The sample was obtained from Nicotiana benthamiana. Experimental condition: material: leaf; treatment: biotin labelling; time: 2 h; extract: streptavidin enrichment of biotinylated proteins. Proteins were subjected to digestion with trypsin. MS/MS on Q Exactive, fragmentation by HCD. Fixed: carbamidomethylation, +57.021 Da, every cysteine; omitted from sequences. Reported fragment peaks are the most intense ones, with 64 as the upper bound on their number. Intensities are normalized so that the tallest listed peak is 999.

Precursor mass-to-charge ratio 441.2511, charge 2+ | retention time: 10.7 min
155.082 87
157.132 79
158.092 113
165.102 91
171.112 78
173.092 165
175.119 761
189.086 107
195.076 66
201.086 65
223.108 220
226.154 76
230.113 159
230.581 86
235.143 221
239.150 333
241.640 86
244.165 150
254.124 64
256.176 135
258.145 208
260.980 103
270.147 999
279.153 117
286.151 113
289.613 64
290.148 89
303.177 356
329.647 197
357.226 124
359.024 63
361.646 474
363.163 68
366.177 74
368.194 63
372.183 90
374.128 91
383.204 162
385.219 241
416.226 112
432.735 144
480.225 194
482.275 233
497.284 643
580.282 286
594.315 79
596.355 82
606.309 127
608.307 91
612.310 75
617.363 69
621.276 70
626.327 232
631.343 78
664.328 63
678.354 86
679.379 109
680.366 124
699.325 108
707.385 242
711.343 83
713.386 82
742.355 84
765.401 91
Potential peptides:
- VREPPQR	high
Modifications: none
Formula: C37H64N14O11
Calculated monoisotopic mass: 880.4879 Da
Precursor error: -0.3 ppm
Interpreted peaks:
158.092 y1-NH3
175.119 y1
239.150 b2-NH3
241.640 b4²⁺
256.176 b2
286.151 y2-NH3
303.177 y2
357.226 a3
368.194 b3-NH3
383.204 y3-NH3
385.219 b3
432.735 prec-NH3²⁺
482.275 b4
497.284 y4
608.307 y5-H2O
626.327 y5
707.385 b6
765.401 y6-NH3